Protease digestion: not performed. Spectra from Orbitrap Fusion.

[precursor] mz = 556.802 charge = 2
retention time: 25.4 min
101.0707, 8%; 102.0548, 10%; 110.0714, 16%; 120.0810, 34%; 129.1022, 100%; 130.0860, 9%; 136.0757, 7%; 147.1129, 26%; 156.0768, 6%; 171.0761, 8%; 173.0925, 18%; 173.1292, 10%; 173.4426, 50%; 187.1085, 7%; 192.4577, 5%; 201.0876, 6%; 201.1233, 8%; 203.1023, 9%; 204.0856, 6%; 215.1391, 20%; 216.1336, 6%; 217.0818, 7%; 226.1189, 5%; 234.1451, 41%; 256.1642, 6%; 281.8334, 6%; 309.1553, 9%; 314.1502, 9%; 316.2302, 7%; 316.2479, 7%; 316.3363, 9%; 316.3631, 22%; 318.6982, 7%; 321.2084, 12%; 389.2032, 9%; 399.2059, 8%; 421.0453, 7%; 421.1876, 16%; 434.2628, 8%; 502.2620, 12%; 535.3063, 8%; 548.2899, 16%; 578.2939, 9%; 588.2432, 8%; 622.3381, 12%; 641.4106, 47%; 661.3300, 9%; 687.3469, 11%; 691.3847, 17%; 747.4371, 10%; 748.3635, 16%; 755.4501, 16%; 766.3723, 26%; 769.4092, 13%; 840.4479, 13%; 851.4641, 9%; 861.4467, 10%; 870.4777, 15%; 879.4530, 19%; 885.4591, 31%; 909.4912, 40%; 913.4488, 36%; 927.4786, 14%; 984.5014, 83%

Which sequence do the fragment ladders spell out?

Precursor at m/z 556.802 and 2+, hence neutral mass 1111.589 Da.

From a start of water plus a proton (19.018), the y ions read from the C-terminal end:
y1 147.1129: +128.0951 = K
y2 234.1451: +87.0322 = S
y4 434.2628: +200.1177 = perhaps L/I + S, or T + V (order unknown)
y5 535.3063: +101.0435 = T
y6 622.3381: +87.0318 = S
y7 769.4092: +147.0711 = F
y8 840.4479: +71.0387 = A
y9 927.4786: +87.0307 = S
y10 984.5014: +57.0228 = G
Taking the last y ion from MH+ leaves 128.10 = K

We read the b series from the N-terminus, starting from a proton (1.007):
b? 578.2939: +577.2866 = an unresolved gap
b? 766.3723: +188.0784 = perhaps G + M, or S + T (order unknown)
b? 879.4530: +113.0807 = L/I
Remainder from the last b ion to MH+ minus water: 215.13 = perhaps K + S (order unknown)

Given the precursor mass, the b ion at 766.3723 and the y ion at 434.2628 break bonds that are 87.03 apart: S

KGSAFSTSISK is the matched peptide, and its calculated mass is 1111.587 Da. The steps do not tell L from I, so the letters chosen there are not shown by the ladders.

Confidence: 99%
Labelled peaks: 147.1129 [y1+]; 234.1451 [y2+]; 434.2628 [y4+]; 535.3063 [y5+]; 622.3381 [y6+]; 769.4092 [y7+]; 840.4479 [y8+]; 927.4786 [y9+]; 984.5014 [y10+]; 578.2939 [b6+]; 766.3723 [b8+]; 879.4530 [b9+]; 129.1022 [y1-H2O+]; 130.0860 [y1-NH3+]; 216.1336 [y2-H2O+]; 661.3300 [b7-H2O+]; 748.3635 [b8-H2O+]; 861.4467 [b9-H2O+]; 851.4641 [a9+]; 548.2899 [p-NH3++]; 389.2032 [internal-STSI]; 120.0810 [imm F]